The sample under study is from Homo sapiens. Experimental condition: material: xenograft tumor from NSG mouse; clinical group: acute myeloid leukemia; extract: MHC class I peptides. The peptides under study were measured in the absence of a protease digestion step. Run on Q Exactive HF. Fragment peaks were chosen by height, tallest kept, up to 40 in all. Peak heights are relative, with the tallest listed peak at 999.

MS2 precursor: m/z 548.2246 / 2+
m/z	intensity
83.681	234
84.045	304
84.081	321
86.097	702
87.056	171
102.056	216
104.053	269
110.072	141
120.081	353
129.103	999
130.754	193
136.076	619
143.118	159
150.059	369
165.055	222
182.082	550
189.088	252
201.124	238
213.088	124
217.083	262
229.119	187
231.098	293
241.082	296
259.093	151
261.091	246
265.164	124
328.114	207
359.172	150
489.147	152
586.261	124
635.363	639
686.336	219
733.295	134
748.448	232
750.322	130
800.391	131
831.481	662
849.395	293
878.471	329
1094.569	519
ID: EESPFNNQM, 90%
Intensity explained: 28%
Bond coverage: 3 of 8
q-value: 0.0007
From protein: Telomerase protein component 1 (TEP1, Q99973)
Location: 1342-1350
Species: Homo sapiens
Precursor neutral mass: 1094.435 Da
What each peak is:
- imm E-H2O, 84.045
- imm N, 87.056
- a1, 102.056
- imm M, 104.053
- imm F, 120.081
- y1, 150.059
- a2, 231.098
- b2-H2O, 241.082
- b2, 259.093
- y2-NH3, 261.091
- b3-H2O, 328.114
- internal-PFN, 359.172
- y6-NH3, 733.295
- y6, 750.322